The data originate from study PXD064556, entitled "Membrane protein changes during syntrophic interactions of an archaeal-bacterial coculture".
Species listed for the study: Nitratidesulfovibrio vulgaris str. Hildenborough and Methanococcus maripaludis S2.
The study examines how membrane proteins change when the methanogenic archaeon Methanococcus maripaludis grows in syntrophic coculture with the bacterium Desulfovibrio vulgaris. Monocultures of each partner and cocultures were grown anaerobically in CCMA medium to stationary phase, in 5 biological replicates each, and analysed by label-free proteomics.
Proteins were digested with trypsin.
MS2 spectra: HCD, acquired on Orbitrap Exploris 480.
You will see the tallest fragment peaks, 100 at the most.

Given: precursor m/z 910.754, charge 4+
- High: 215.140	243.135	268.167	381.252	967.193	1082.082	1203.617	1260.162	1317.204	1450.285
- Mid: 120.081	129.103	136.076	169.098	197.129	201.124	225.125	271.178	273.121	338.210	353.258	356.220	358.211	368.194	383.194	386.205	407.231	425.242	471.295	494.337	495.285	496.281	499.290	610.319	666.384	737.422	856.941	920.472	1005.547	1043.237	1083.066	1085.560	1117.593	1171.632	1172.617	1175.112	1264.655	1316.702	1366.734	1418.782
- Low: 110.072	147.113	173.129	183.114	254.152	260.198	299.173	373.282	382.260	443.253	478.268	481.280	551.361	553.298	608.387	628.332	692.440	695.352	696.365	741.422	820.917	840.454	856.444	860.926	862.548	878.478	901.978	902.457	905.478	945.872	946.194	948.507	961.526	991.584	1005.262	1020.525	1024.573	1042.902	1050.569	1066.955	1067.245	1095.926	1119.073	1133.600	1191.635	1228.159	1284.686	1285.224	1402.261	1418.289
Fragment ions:
129.103 y1-H2O
136.076 imm Y
147.113 y1
169.098 int PA
173.129 int LS-CO
183.114 int LS-H2O
201.124 int LS
215.140 a2
225.125 b2-H2O
243.135 b2
260.198 y2
268.167 int GIP
273.121 int SAGG
299.173 int AGGI
338.210 b3-H2O
356.220 b3
373.282 y3
381.252 int IPAV
425.242 b4-H2O
443.253 b4
494.337 int PAVII
496.281 b5-H2O
551.361 int PAVIIG
553.298 b6-H2O
610.319 b7-H2O
628.332 b7
692.440 y6
696.365 y13-H2O²⁺
741.422 b8
840.454 y24³⁺
862.548 y8
948.507 y17²⁺
967.193 y28³⁺
991.584 y9
1042.902 y31³⁺
1043.237 y31³⁺ 13C
1082.082 y20²⁺
1117.593 y21²⁺
1175.112 y22²⁺
1203.617 y23²⁺
1228.159 y24-CH4SO²⁺
1260.162 y24²⁺
1316.702 y25²⁺
1317.204 y25²⁺ 13C
1418.289 y28-CH4SO²⁺
1418.782 y28-CH4SO²⁺ 13C
1450.285 y28²⁺
Ranking:
1. EILSAGGIPAVIIGDAPGIKDKDAM[Oxidation]AEEGLGYVLIK - 99%
Calculated monoisotopic mass: 3638.9481 Da
Explained intensity: 65%
Bonds covered: 19 of 35
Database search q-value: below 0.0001
Protein's organism: Methanococcus maripaludis